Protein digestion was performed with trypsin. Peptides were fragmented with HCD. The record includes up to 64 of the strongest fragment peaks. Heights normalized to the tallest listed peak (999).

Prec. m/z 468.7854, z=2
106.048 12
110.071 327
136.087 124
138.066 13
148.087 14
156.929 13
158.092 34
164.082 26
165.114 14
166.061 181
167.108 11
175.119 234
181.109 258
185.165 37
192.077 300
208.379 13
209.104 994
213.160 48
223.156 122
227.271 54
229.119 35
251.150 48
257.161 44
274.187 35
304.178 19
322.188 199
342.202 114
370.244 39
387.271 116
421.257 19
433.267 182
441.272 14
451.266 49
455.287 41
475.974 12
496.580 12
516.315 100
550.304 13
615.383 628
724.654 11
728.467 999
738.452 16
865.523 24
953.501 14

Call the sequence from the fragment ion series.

A precursor at m/z 468.7854 with charge 2+ means a neutral mass of 935.556 Da.

y series from the C-terminal end, starting value H2O + H+ (19.018):
y1 175.119: +156.101 = R
y2 274.187: +99.068 = V
y3 387.271: +113.084 = L/I
y4 516.315: +129.044 = E
y5 615.383: +99.068 = V
y6 728.467: +113.084 = L/I
y7 865.523: +137.056 = H
Interval from the last y ion to the full peptide (MH+): 71.04 = A

b ladder from the N-terminus, baseline proton = 1.007:
b2 209.104: +208.097 = a gap that may be A + H (this step gives no order)
b3 322.188: +113.084 = L/I
b4 421.257: +99.069 = V
b5 550.304: +129.047 = E
Difference between MH+ less water and the last b ion: 368.25 = residues not identified by this step

Spectrum assigned to AHIVELVR (calc. 935.555 Da). Note that the steps do not separate L from I.

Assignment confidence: 0.99
Assigned peaks:
m/z 110.071: immonium H
m/z 158.092: y1-NH3+
m/z 175.119: y1+
m/z 181.109: a2+
m/z 185.165: internal IV-CO
m/z 209.104: b2+
m/z 213.160: internal IV
m/z 223.156: internal HI-CO
m/z 229.119: internal VE
m/z 251.150: internal HI
m/z 257.161: y2-NH3+
m/z 274.187: y2+
m/z 304.178: b3-H2O+
m/z 322.188: b3+
m/z 342.202: internal IVE
m/z 370.244: y3-NH3+
m/z 387.271: y3+
m/z 421.257: b4+
m/z 433.267: y7++
m/z 441.272: internal VELV
m/z 455.287: internal IVEL
m/z 516.315: y4+
m/z 550.304: b5+
m/z 615.383: y5+
m/z 728.467: y6+
m/z 865.523: y7+